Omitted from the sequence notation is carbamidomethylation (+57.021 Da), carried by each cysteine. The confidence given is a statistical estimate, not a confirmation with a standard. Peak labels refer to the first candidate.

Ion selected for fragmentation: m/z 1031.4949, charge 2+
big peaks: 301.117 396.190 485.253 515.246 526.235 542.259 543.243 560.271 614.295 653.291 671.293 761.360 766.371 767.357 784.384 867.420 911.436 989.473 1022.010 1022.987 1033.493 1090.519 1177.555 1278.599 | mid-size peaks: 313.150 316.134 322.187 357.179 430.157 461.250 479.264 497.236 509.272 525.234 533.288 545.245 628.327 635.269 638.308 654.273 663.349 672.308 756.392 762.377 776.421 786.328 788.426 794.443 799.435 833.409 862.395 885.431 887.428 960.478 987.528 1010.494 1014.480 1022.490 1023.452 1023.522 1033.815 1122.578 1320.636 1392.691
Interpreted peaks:
mz,ion
322.187,y2
357.179,b3
396.190,b4-H2O
485.253,y3
515.246,a5
525.234,b5-H2O
543.243,b5
614.295,y4
653.291,b6-H2O
654.273,b6-NH3
671.293,b6
756.392,a7
761.360,y5
766.371,b7-H2O
767.357,b7-NH3
784.384,b7
867.420,b8-H2O
885.431,b8
989.473,y7
1022.490,precursor-H2O²⁺
1022.987,precursor-NH3²⁺
1090.519,y8
1177.555,y9
1278.599,y10
Top candidate: EINGEQITSTDLFEYFR (confident)
Modifications: none; Chemical formula: C92H136N22O32; Backbone bonds with an ion: 11 of 16; Neutral mass: 2060.975 Da; Residues the ladder does not order: E1-N3, G4-E5, D11-L12, F16-R17

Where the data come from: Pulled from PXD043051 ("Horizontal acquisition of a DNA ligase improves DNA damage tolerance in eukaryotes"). The biological source of the sample is Adineta vaga. The sample: material: whole animal soluble protein extract. Proteolysis was carried out with trypsin. Measured on timsTOF Pro.